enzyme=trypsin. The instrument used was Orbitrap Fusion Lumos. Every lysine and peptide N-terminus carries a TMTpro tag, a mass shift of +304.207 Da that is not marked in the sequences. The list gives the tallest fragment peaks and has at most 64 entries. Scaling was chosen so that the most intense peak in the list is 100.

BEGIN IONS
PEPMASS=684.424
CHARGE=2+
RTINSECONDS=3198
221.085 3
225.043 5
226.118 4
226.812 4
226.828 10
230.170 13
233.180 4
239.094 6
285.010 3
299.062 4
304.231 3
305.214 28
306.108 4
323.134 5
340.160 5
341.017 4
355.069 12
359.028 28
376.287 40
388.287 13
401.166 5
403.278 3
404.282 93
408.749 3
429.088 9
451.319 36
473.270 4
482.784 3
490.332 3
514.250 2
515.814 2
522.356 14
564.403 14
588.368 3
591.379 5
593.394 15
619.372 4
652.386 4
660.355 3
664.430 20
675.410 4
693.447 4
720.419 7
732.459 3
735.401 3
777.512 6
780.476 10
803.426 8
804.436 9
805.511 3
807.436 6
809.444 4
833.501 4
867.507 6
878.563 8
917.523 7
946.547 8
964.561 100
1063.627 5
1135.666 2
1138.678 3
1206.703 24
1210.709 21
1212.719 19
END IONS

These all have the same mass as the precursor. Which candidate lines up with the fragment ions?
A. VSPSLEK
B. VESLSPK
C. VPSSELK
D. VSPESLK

Choice C, VPSSELK.

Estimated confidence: 99%
Peak annotations:
- 451.32: y1
- 564.40: y2
- 693.45: y3
- 780.48: y4
- 867.51: y5
- 964.56: y6
- 482.78: y6 2+
- 404.28: b1
- 588.37: b3
- 804.44: b5
- 917.52: b6
- 946.55: y6-H2O
- 376.29: a1
- 401.17: PSSE internal
- 514.25: PSSEL internal
- 305.21: whole tag